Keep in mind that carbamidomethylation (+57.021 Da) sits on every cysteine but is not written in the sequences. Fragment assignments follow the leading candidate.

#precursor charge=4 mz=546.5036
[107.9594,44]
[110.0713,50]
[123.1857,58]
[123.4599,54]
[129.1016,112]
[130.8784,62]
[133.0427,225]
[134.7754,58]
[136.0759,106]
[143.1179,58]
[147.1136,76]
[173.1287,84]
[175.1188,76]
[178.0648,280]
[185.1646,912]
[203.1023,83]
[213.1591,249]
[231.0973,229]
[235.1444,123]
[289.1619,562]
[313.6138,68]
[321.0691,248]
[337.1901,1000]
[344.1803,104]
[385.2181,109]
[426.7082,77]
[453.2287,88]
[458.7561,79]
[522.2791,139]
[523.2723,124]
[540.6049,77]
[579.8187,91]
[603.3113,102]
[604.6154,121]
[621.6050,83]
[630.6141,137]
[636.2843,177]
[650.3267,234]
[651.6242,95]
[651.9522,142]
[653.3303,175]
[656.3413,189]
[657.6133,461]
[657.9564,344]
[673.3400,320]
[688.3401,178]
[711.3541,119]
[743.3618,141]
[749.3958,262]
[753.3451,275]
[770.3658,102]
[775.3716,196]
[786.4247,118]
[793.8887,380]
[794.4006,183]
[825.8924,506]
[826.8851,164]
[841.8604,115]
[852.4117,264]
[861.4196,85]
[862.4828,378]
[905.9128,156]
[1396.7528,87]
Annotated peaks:
immonium C(cam) 133.0427
y1+ 175.1188
a2+ 185.1646
b2+ 213.1591
y2+ 289.1619
y5++ 337.1901
internal DLR 385.2181
y7++ 458.7561
y8++ 523.2723
y9++ 579.8187
y10++ 653.3303
y5-NH3+ 656.3413
y15+++ 657.6133
y12++ 775.3716
y13-CH4SO++ 793.8887
y13++ 825.8924
y14++ 905.9128
Best match: VICCTEDM(ox)LEKDLRDNR, 99%
Molecular formula: C86H147N27O33S3
Calculated monoisotopic mass: 2181.9817 Da
Matched intensity: 46%
Bonds covered: 11 of 16
Source protein: Methylthioribose-1-phosphate isomerase (MRI1, Q9BV20)
Residues: 125-141
Taxon: Homo sapiens
Precursor neutral mass: 2181.985 Da

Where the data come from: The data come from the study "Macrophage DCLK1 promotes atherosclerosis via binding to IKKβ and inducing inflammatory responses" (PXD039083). The sample under study is from Homo sapiens. Sample details: strain: HEK293T; material: cell lysate immunoprecipitate; genotype: Flag-DCLK1 overexpression; extract: co-immunoprecipitation. Digest: trypsin. Recorded with HCD fragmentation (instrument: Q Exactive Plus).